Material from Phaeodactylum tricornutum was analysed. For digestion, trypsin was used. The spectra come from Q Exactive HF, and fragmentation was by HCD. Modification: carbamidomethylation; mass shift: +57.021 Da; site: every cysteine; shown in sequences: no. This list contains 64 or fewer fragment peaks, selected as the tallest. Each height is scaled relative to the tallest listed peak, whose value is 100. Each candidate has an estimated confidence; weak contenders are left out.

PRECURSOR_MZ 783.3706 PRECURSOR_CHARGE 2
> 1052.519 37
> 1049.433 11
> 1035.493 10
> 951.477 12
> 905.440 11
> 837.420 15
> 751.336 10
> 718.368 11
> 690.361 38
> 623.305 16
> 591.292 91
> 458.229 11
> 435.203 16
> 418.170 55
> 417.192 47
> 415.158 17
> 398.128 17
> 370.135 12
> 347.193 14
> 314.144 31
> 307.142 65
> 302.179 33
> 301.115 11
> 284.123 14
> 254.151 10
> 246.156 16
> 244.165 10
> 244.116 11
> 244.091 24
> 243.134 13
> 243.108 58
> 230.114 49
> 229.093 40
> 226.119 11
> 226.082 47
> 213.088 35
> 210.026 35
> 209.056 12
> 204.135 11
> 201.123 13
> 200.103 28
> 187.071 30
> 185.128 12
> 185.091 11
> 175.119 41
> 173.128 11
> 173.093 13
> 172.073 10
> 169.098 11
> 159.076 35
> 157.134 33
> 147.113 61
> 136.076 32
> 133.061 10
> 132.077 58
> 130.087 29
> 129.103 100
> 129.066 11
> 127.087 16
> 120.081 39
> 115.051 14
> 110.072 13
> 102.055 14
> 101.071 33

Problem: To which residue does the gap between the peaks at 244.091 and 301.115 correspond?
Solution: Subtraction gives 57.024, which matches the residue mass of glycine (G) (57.021).

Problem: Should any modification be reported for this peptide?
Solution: No modification to report.

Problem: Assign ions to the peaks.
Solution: y1+ 147.113 | y2+ 307.142 | y3+ 435.203 | y5+ 591.292 | y6+ 690.361 | y7+ 837.420 | y8+ 951.477 | y9+ 1052.519 | b2+ 187.071 | b3+ 244.091 | b4+ 301.115 | b5+ 415.158 | y1-H2O+ 129.103 | y1-NH3+ 130.087 | y3-H2O+ 417.192 | y3-NH3+ 418.170 | y9-NH3+ 1035.493 | b3-H2O+ 226.082 | b5-NH3+ 398.128 | a2+ 159.076 | internal-GGN 229.093 | imm. Q 101.071 | imm. F 120.081

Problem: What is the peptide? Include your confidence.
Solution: DAGGNVTNFVGVQCK
Probability: 99%